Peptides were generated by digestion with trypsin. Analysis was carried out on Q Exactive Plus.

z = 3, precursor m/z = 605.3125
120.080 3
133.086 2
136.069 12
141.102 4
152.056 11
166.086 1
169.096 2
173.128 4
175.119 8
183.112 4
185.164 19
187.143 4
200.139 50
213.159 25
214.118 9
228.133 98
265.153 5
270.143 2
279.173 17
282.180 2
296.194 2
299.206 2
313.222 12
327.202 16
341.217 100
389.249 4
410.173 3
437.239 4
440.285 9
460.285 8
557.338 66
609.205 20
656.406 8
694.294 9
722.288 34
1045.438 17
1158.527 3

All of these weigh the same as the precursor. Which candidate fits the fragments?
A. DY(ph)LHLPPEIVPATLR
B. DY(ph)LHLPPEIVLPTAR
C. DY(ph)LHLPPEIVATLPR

Answer: A, DY(ph)LHLPPEIVPATLR. The b and y ions that match come to 11 for A, 9 for B and 9 for C.

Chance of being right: 0.99
Peak annotations: y1+ (175.119) | int PAT (270.143) | y5++ (279.173) | y3+ (389.249) | b6++ (410.173) | int LPPE (437.239) | y4+ (460.285) | y5+ (557.338) | b4+ (609.205) | y6+ (656.406) | a5+ (694.294) | b5+ (722.288) | b8+ (1045.438) | b9+ (1158.527)